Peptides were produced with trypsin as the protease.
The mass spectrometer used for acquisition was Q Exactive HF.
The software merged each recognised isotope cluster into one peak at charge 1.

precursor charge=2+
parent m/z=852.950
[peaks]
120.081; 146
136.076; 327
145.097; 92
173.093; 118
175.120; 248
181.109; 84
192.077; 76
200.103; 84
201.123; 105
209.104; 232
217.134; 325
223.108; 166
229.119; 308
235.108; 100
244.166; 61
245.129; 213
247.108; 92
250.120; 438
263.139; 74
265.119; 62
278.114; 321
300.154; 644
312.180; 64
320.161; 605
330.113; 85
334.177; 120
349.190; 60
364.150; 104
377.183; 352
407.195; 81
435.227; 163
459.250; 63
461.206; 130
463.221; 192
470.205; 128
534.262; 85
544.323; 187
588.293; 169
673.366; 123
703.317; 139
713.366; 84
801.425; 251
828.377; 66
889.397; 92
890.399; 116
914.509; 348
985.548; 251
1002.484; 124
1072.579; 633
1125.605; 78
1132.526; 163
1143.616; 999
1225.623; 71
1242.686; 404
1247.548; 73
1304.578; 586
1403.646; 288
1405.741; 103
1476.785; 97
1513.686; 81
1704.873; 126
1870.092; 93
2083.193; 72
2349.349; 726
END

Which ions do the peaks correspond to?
[(175.120, "y1"), (544.323, "y5"), (673.366, "y6"), (801.425, "y7"), (914.509, "y8"), (985.548, "y9"), (1072.579, "y10"), (1143.616, "y11"), (1242.686, "y12"), (1405.741, "y13"), (1476.785, "y14"), (229.119, "b2"), (300.154, "b3"), (463.221, "b4"), (1125.605, "y11-H2O"), (201.123, "a2"), (435.227, "a4"), (200.103, "int. AQ"), (235.108, "int. AY"), (263.139, "int. YV"), (334.177, "int. AYV"), (364.150, "int. EAY"), (136.076, "Y immonium")]

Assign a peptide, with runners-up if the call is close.
VEAYVASALQEGAQLR 0.99

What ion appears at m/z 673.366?
You are looking at y6 at m/z 673.366, which corresponds to the last 6 residues (EGAQLR), charge 1+.

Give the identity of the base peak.
m/z 1143.616: y11, the last 11 residues (ASALQEGAQLR), charge 1+.

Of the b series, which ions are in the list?
b2, b3 and b4.